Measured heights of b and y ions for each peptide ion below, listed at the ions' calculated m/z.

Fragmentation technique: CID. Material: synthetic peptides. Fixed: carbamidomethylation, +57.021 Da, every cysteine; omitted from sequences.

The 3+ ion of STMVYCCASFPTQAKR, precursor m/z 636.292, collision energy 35
189.087 10 b2
302.182 119 y5^2
303.214 13 y2
320.127 38 b3
350.709 29 y6^2
374.251 22 y3
419.196 103 b4
424.243 35 y7^2
467.759 16 y8^2
502.310 11 y4
503.277 33 y9^2
582.259 69 b5
583.293 76 y10^2
603.357 8 y5
663.308 240 y11^2
700.410 30 y6
742.290 24 b6
744.840 999 y12^2
794.374 683 y13^2
847.478 11 y7
859.894 864 y14^2
902.320 7 b7
910.418 11 y15^2
934.510 7 y8
973.358 6 b8
1005.548 3 y9
1060.390 14 b9
1207.458 5 b10

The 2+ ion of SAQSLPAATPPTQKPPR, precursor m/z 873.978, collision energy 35
272.172 3 y2
287.135 12 b3
369.224 84 y3
374.167 18 b4
460.769 26 y8^2
487.251 46 b5
497.319 23 y4
511.293 5 y9^2
546.812 3 y10^2
582.330 5 y11^2
584.304 2 b6
625.378 12 y5
630.857 311 y12^2
655.341 4 b7
687.399 47 y13^2
726.378 16 b8
726.426 16 y6
730.915 39 y14^2
738.396 1 b15^2
786.923 10 b16^2
794.944 26 y15^2
823.478 24 y7
827.426 51 b9
830.462 8 y16^2
920.531 539 y8
1021.531 179 b11
1021.579 179 y9
1092.616 81 y10
1122.579 2 b12
1163.653 36 y11
1250.638 12 b13
1260.706 999 y12
1373.790 13 y13
1378.733 30 b14
1460.822 13 y14
1475.785 5 b15
1572.838 2 b16

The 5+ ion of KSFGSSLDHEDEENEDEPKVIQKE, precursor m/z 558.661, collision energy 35
182.105 1 b3^2
202.611 1 y3^2
210.616 3 b4^2
216.134 4 b2
254.132 9 b5^2
259.153 19 y4^2
276.155 8 y2
281.176 2 y7^3
297.648 8 b6^2
308.687 9 y5^2
320.491 1 b9^3
324.190 4 y8^3
354.190 32 b7^2
363.203 21 b3
363.505 3 b10^3
372.734 4 y6^2
404.214 32 y3
405.547 33 y10^3
411.703 8 b8^2
420.224 33 b4
421.261 6 y7^2
444.862 26 b12^3
480.233 42 b9^2
485.782 106 y8^2
486.575 84 y12^3
487.876 126 b13^3
507.256 53 b5
517.298 28 y4
525.890 94 b14^3
543.295 779 y9^2
544.754 999 b10^2
567.932 62 y14^3
568.904 131 b15^3
594.288 85 b6
602.267 124 b11^2
607.247 10 b16^3
607.817 304 y10^2
610.946 2 y15^3
616.366 19 y5
650.261 47 b17^3
656.632 74 y16^3
664.838 479 y11^2
666.789 543 b12^2
682.612 6 b18^3
694.975 163 y17^3
707.372 23 b7
725.310 24 b19^3
729.360 69 y12^2
731.310 655 b13^2
732.669 240 y18^3
744.461 38 y6
758.333 41 b20^3
761.680 82 y19^3
788.332 302 b14^2
790.691 17 y20^3
809.698 15 y21^3
822.399 7 b8
838.714 4 b22^3
841.514 8 y7
851.394 5 y14^2
852.853 34 b15^2
858.721 4 y22^3
881.412 4 b23^3
887.731 3 y23^3
910.366 16 b16^2
915.916 2 y15^2
959.458 2 b9
970.557 7 y8
974.888 7 b17^2
984.445 1 y16^2
1023.414 1 b18^2
1041.958 1 y17^2
1085.584 1 y9
1087.461 3 b19^2
1088.501 2 b10
1185.533 1 y20^2
1193.538 1 b21^2
1203.528 1 b11
1214.626 1 y10
1332.570 1 b12

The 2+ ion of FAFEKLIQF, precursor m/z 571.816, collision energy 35
166.086 78 y1
219.113 264 b2
294.145 288 y2
366.181 94 b3
389.229 2 y6^2
407.229 91 y3
425.247 33 b7^2
462.763 344 y7^2
489.276 999 b8^2
495.224 136 b4
520.313 38 y4
623.319 102 b5
648.408 137 y5
736.403 157 b6
777.451 209 y6
849.487 903 b7
924.519 733 y7
977.545 561 b8
995.556 44 y8

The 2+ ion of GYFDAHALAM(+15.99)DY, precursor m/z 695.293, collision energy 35
221.092 35 b2
297.108 326 y2
346.145 8 b6^2
368.160 46 b3
438.206 9 b8^2
444.144 358 y3
454.203 15 y8^2
473.725 25 b9^2
483.187 55 b4
511.716 34 y9^2
515.181 545 y4
547.242 251 b10^2
554.225 65 b5
585.250 256 y10^2
604.756 985 b11^2
628.265 67 y5
666.782 76 y11^2
699.302 3 y6
762.321 94 b7
836.361 84 y7
875.405 999 b8
907.398 98 y8
946.442 679 b9
1022.425 117 y9
1093.477 662 b10
1169.493 85 y10
1208.504 158 b11